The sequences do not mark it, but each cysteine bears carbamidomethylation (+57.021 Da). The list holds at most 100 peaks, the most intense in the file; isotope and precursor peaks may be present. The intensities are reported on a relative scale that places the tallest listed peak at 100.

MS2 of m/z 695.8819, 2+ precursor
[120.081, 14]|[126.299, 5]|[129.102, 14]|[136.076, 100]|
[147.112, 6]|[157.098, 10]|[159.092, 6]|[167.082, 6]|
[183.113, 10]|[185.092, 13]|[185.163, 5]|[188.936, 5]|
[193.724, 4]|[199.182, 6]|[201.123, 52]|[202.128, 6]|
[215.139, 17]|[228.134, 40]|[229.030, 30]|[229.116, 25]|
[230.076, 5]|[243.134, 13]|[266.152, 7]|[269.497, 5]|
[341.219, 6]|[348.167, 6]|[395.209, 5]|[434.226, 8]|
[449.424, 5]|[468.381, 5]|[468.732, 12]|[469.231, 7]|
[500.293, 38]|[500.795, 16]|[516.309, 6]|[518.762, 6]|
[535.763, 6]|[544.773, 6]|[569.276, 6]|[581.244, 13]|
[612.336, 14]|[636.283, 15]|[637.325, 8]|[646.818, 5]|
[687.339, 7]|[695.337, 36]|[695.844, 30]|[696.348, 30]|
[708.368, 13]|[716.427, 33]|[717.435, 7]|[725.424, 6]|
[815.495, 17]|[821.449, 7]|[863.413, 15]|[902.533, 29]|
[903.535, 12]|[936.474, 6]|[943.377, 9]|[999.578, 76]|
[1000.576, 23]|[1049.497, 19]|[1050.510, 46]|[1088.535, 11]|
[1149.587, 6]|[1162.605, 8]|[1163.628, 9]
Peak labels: 136.08 (Y immonium), 999.58 (y9), 201.12 (a2), 500.29 (y9++), 716.43 (y6), 902.53 (y8), 229.12 (b2), 1000.58 (y9 M+1), 815.50 (y7), 500.80 (y9++ M+1), 129.10 (y1-H2O), 612.34 (internal PSVSLQ), 185.09 (internal PS), 903.54 (y8 M+1), 157.10 (internal PS-CO), 717.44 (y6 M+1), 147.11 (y1), 516.31 (y4), 167.08 (internal PS-H2O), 202.13 (a2 M+1)
Assignment: DIYPSVSLQIQK (almost certain)
Molecular formula: C63H103N15O20
Theoretical neutral mass: 1389.7504 Da
Intensity explained: 48%
Cleavages seen: 7 of 11
Species: Homo sapiens

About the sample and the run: The sample was prepared from Homo sapiens. Sample details: material: frontal cortex; clinical group: Alzheimer's disease. Digestion protease: trypsin. Instrument and fragmentation method: Orbitrap Eclipse, HCD.